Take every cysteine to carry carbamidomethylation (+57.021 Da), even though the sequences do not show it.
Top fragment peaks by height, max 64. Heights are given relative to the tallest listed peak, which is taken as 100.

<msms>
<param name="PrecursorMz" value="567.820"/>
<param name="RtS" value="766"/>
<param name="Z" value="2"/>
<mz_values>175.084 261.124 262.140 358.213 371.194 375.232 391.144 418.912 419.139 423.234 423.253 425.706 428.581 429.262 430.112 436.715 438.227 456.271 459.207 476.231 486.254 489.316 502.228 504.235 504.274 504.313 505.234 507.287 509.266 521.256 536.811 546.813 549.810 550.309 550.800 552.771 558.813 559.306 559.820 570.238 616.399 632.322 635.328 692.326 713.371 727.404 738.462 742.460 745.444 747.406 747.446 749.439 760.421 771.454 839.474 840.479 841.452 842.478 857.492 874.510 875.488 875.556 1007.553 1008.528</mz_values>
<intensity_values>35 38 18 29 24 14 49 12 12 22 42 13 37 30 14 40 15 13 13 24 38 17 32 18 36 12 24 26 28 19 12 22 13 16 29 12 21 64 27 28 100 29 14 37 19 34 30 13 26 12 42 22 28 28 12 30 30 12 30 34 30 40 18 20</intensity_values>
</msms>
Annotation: 262.140 y2, 616.399 y5, 747.446 y6, 875.488 y7, 632.322 b5, 760.421 b6, 857.492 y7-H2O, 486.254 b8-NH3^2+, 558.813 precursor-H2O^2+, 559.306 precursor-NH3^2+, 391.144 int MQM
Proposed peptides:
#1 KMQMLKLDK (confidence 95%)
Molecular formula: C49H91N13O13S2 | Calculated monoisotopic mass: 1133.6301 Da | Bond coverage: 6 of 8 | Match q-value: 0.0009 | Order not fixed by the main ion series: K1-M2, D8-K9

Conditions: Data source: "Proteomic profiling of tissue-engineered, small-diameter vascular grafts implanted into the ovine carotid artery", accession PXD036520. Species of origin: Ovis aries. Cleavage enzyme: trypsin. These spectra were measured on timsTOF Pro.